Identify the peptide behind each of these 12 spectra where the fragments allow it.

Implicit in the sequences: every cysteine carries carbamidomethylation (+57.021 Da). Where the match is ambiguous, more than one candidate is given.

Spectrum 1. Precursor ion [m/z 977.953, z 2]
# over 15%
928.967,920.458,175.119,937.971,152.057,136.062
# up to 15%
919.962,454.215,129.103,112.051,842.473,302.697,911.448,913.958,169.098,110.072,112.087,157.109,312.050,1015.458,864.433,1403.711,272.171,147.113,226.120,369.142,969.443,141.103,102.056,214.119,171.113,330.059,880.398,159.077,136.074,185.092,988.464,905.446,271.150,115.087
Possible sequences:
1. RNNS[+79.9663]SGGSSSVPLSQIER (55%)
2. none of these (45%)
Neutral mass: 1953.891 Da
Peak assignments:
- 928.967: precursor-H3PO4++
- 175.119: y1
- 454.215: b4-H3PO4
- 842.473: y7
- 112.087: imm. R-NH3
- 157.109: y1-H2O
- 1015.458: b11-H3PO4
- 1403.711: y14
- 969.443: precursor-NH3++
- 102.056: imm. E
- 271.150: b2

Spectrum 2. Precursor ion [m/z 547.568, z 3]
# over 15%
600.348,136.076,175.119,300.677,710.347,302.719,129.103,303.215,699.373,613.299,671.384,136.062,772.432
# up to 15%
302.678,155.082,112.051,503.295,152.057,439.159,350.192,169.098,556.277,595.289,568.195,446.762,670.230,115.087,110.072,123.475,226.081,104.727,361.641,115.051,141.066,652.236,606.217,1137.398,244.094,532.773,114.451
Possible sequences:
1. GGS[+79.9663]SDAENATAPAEKR (45%)
2. GGSS[+79.9663]DAENATAPAEKR (45%)
The doubt is over which residue is modified.
Protein: calcium/calmodulin-dependent protein kinase (camk-1, V5IQT6)
Protein positions: 354-369
Neutral mass: 1639.682 Da
Peak assignments, assuming the first:
- 600.348: y5
- 175.119: y1
- 300.677: y5++
- 303.215: y2
- 671.384: y6
- 772.432: y7
- 503.295: y4
- 115.051: b2

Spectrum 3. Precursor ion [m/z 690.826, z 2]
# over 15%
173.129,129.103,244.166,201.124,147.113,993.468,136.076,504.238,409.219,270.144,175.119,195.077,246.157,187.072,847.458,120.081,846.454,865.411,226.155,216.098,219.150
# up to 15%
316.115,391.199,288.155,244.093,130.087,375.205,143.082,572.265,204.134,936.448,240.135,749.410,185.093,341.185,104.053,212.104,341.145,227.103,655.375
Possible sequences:
1. SLSM[+15.9949]NESQIMPK (70%)
2. SLSMNESQIM[+15.9949]PK (20%)
The doubt is over which residue is modified.
Protein: Fatty acid synthase subunit alpha (cel-1, V5IMT9)
Protein positions: 573-584
Neutral mass: 1379.637 Da
Peak assignments, assuming the first:
- 173.129: a2
- 129.103: y1-H2O
- 244.166: y2
- 201.124: b2
- 147.113: y1
- 270.144: b3-H2O
- 226.155: y2-H2O
- 288.155: b3
- 130.087: y1-NH3
- 375.205: y3
- 104.053: imm. M

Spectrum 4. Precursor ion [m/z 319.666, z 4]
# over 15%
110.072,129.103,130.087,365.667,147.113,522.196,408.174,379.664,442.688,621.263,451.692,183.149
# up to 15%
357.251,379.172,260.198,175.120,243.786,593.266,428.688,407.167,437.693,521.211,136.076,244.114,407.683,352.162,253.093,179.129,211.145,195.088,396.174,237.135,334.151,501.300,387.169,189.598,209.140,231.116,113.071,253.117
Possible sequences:
1. QGTHDVHGSPLK (90%)
PTMs: none
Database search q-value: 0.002
Protein: Transketolase (NCU01328, F5HDV2)
Protein positions: 259-270
Neutral mass: 1274.635 Da
Residues whose order the peaks leave open: Q1-H7, G8-S9
Peak assignments:
- 110.072: imm. H
- 129.103: y1-H2O
- 130.087: y1-NH3
- 147.113: y1
- 522.196: b5-NH3
- 408.174: b8-NH3++
- 379.664: b7-NH3++
- 621.263: b6-NH3
- 451.692: b9-NH3++
- 183.149: int. PL-CO
- 357.251: y3
- 379.172: b7-H2O++
- 260.198: y2
- 407.167: b4-NH3
- 521.211: b5-H2O
- 407.683: b8-H2O++
- 352.162: int. HDV
- 253.093: int. HD
- 179.129: y3++
- 211.145: int. PL
- 195.088: int. HG
- 237.135: int. VH
- 501.300: y5
- 209.140: int. VH-CO

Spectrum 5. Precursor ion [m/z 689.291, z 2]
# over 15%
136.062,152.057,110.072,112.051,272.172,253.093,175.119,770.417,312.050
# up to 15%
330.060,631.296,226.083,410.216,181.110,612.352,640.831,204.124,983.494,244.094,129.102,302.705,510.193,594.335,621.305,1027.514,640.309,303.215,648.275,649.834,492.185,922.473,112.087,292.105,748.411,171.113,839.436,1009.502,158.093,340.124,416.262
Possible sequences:
1. HDSTS[+79.9663]PGAELQR (90%)
2. HDST[+79.9663]SPGAELQR (10%)
The doubt is over which residue is modified.
PTMs: phosphorylation on S5
Protein: Rho1 (rho-4, V5IP74)
Protein positions: 25-36
Neutral mass: 1376.567 Da
Residues whose order the peaks leave open: H1-D2, T4-S5, P6-E9, L10-Q11
Peak assignments, assuming the first:
- 110.072: imm. H
- 253.093: b2
- 175.119: y1
- 770.417: y7
- 510.193: b5-H3PO4
- 1027.514: y10-H3PO4
- 640.309: precursor-H3PO4++
- 112.087: imm. R-NH3
- 839.436: y8-H3PO4
- 158.093: y1-NH3
- 340.124: b3
- 416.262: y3

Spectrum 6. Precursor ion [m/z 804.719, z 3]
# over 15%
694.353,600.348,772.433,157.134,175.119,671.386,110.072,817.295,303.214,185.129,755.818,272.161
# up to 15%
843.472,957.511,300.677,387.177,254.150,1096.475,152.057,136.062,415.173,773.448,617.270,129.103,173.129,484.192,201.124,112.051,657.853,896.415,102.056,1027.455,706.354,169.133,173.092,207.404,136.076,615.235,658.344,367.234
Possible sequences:
1. ALSLASTKGGSS[+79.9663]DAENATAPAEKR (25%)
2. ALSLASTKGGS[+79.9663]SDAENATAPAEKR (20%)
3. ALSLAS[+79.9663]TKGGSSDAENATAPAEKR (20%)
4. ALSLAST[+79.9663]KGGSSDAENATAPAEKR (15%)
5. none of these (20%)
The doubt is over which residue is modified.
Protein: calcium/calmodulin-dependent protein kinase (camk-1, V5IQT6)
Protein positions: 346-369
Neutral mass: 2411.135 Da
Peak assignments, assuming the first:
- 600.348: y5
- 772.433: y7
- 157.134: a2
- 175.119: y1
- 671.386: y6
- 303.214: y2
- 185.129: b2
- 272.161: b3
- 843.472: y8
- 957.511: y9
- 300.677: y5++
- 254.150: b3-H2O
- 173.129: int. LS-CO
- 201.124: int. LS
- 102.056: imm. E
- 173.092: int. AT
- 367.234: b4-H2O

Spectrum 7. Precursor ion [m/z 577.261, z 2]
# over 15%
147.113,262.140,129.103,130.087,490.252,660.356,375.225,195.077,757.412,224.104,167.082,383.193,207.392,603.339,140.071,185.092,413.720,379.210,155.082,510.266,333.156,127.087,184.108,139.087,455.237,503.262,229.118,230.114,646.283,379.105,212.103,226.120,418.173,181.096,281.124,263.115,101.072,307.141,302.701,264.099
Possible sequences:
1. QTS[+79.9663]PGIDLDK (98%)
PTMs: phosphorylation on S3
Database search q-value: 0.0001
Protein: Ribosome biogenesis protein Alb1 (NCU01458, A3RNI0)
Protein positions: 25-34
Neutral mass: 1152.507 Da
Residues whose order the peaks leave open: Q1-T2
Peak assignments:
- 147.113: y1
- 262.140: y2
- 129.103: y1-H2O
- 130.087: y1-NH3
- 490.252: y4
- 660.356: y6
- 375.225: y3
- 757.412: y7
- 383.193: int. PGID
- 603.339: y5
- 413.720: y8-H3PO4++
- 379.210: y7++
- 155.082: int. PG
- 127.087: int. PG-CO
- 229.118: int. ID
- 230.114: b2
- 379.105: b3-H2O
- 212.103: b2-H2O
- 101.072: a1

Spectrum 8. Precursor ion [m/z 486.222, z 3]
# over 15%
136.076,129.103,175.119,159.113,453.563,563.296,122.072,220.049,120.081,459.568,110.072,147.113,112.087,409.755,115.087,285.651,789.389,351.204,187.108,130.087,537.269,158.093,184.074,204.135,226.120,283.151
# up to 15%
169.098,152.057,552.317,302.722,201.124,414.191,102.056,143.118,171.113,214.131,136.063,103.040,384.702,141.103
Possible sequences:
1. RGS[+79.9663]MRPEPQYR (95%)
PTMs: phosphorylation on S3
Protein: Uncharacterized protein (NCU05219, V5IP34)
Protein positions: 424-434
Neutral mass: 1455.644 Da
Residues whose order the peaks leave open: R1-G2, S3-R5, P6-E7, P8-Y10
Peak assignments:
- 136.076: imm. Y
- 175.119: y1
- 453.563: precursor-H3PO4+++
- 563.296: y4
- 112.087: imm. R-NH3
- 285.651: b5-H3PO4++
- 789.389: y6
- 158.093: y1-NH3
- 283.151: b3-H3PO4
- 414.191: b4-H3PO4
- 102.056: imm. E
- 214.131: b2

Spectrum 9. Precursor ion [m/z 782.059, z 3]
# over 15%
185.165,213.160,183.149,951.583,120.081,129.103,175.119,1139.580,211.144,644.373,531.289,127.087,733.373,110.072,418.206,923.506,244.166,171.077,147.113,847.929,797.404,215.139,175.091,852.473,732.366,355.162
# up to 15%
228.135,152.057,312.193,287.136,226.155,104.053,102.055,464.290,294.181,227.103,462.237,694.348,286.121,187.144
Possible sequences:
1. IVEPLTGAGS[+79.9663]TVSEAAHLINER (70%)
2. IVEPLTGAGST[+79.9663]VSEAAHLINER (25%)
The doubt is over which residue is modified.
Protein: DUF21 and CBS domain-containing protein (NCU04814, Q7S6M1)
Protein positions: 452-473
Neutral mass: 2343.155 Da
Peak assignments, assuming the first:
- 185.165: a2
- 213.160: b2
- 183.149: int. PL-CO
- 175.119: y1
- 1139.580: y10
- 211.144: int. PL
- 644.373: y5
- 531.289: y4
- 733.373: y14-H3PO4++
- 110.072: imm. H
- 418.206: y3
- 923.506: y8
- 847.929: y17-H3PO4++
- 797.404: y16-H3PO4++
- 215.139: int. LT
- 852.473: y7
- 228.135: int. IN
- 312.193: int. PLT
- 287.136: y2-NH3
- 102.055: imm. E
- 294.181: int. PLT-H2O
- 227.103: int. EP
- 187.144: int. LT-CO

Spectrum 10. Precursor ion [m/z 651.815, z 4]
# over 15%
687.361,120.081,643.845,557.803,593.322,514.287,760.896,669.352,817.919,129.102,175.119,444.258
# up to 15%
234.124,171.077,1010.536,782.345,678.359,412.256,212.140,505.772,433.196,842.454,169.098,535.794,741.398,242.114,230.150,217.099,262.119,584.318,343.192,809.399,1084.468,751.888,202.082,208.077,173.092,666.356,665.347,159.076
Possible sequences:
1. KTS[+79.9663]ISANTSNFSTASPATASRPATR (45%)
2. KTSIS[+79.9663]ANTSNFSTASPATASRPATR (40%)
The doubt is over which residue is modified.
Protein: GYF domain-containing protein (NCU09657, Q7S266)
Protein positions: 224-248
Neutral mass: 2603.231 Da
Peak assignments, assuming the first:
- 687.361: y14++
- 120.081: imm. F
- 643.845: y13++
- 557.803: y11++
- 593.322: y12++
- 514.287: y10++
- 760.896: y15++
- 817.919: y16++
- 175.119: y1
- 444.258: y4
- 234.124: int. NF-CO
- 1010.536: y10-NH3
- 782.345: b7
- 678.359: y14-H2O++
- 412.256: b4-H3PO4
- 212.140: b2-H2O
- 505.772: y10-NH3++
- 433.196: b8-H2O++
- 842.454: y8-NH3
- 169.098: int. PA
- 741.398: y7-NH3
- 230.150: b2
- 262.119: int. NF
- 584.318: y12-H2O++
- 343.192: y10+++
- 809.399: y16-NH3++
- 1084.468: b10
- 751.888: y15-H2O++
- 202.082: int. SN
- 173.092: int. TA
- 159.076: int. SA

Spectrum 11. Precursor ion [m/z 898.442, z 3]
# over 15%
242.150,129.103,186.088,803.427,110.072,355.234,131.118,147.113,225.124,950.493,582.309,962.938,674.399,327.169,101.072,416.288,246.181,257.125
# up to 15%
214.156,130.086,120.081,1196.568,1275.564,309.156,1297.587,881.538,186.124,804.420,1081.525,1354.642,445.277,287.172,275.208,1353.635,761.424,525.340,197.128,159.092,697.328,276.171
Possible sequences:
1. IQLQTGKPTAGADHYNGMLDCFKK (90%)
PTMs: only the fixed ones
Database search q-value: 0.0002
Protein: Mitochondrial 2-oxodicarboxylate carrier 1 (NCU04837, Q7S6J8)
Protein positions: 38-61
Neutral mass: 2692.304 Da
Residues whose order the peaks leave open: I1-Q2, Q4-K7, P8-L19, C21-F22
Peak assignments:
- 242.150: b2
- 129.103: y1-H2O
- 110.072: imm. H
- 355.234: b3
- 147.113: y1
- 225.124: b2-NH3
- 582.309: y4
- 962.938: y17++
- 327.169: int. PTAG
- 101.072: imm. Q
- 214.156: a2
- 130.086: y1-NH3
- 120.081: imm. F
- 287.172: int. TGK
- 275.208: y2
- 697.328: y5

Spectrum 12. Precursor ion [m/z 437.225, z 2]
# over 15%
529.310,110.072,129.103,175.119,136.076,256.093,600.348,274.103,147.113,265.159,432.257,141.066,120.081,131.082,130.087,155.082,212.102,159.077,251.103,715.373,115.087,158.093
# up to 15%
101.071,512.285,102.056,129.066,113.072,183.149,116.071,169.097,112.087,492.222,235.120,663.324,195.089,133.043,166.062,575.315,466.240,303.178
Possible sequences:
1. ASDAPGLSR (99%)
PTMs: none
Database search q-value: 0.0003
Protein: Mitochondrial-processing peptidase subunit alpha (mpp, P23955)
Protein positions: 258-266
Neutral mass: 872.435 Da
Residues whose order the peaks leave open: A1-S2, G6-S8
Peak assignments:
- 529.310: y5
- 175.119: y1
- 256.093: b3-H2O
- 600.348: y6
- 274.103: b3
- 265.159: y5++
- 432.257: y4
- 141.066: b2-H2O
- 131.082: a2
- 155.082: int. PG
- 159.077: b2
- 715.373: y7
- 158.093: y1-NH3
- 512.285: y5-NH3
- 169.097: int. AP
- 112.087: imm. R-NH3

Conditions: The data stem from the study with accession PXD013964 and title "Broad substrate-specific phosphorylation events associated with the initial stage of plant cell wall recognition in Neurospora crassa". Material from Neurospora crassa was analysed. Cleavage enzyme: trypsin. Measurements were performed with Q Exactive as the instrument.